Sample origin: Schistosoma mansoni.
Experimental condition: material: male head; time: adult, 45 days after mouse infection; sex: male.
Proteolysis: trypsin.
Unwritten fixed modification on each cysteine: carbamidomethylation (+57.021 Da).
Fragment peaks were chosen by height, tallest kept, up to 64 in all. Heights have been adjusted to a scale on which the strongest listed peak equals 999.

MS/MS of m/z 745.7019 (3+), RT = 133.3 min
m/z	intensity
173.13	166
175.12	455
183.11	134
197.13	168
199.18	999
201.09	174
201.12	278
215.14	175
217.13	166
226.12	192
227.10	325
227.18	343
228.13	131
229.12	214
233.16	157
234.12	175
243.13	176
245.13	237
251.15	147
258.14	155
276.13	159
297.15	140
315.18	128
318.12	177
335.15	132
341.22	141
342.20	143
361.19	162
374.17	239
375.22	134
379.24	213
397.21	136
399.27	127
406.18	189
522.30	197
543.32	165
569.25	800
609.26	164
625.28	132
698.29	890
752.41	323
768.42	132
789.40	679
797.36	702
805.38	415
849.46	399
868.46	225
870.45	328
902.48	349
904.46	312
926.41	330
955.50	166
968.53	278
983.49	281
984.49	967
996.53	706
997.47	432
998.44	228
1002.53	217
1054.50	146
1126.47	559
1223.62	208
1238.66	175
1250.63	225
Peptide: KLHPEFPFIEAEVEYACR (prob. 99%)
Modified residues: only the fixed ones
Theoretical neutral mass: 2234.0830 Da
Cleavages seen: 14 of 17
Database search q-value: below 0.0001
Neutral mass: 2234.084 Da
Annotated peaks: y1 175.12; y2-NH3 318.12; y2 335.15; int PEF 374.17; b3 379.24; y3 406.18; y4 569.25; y5 698.29; b6 752.41; y6 797.36; b7 849.46; y7 926.41; a8 968.53; b8 996.53; y16(2+) 997.47; y9 1126.47; b10 1238.66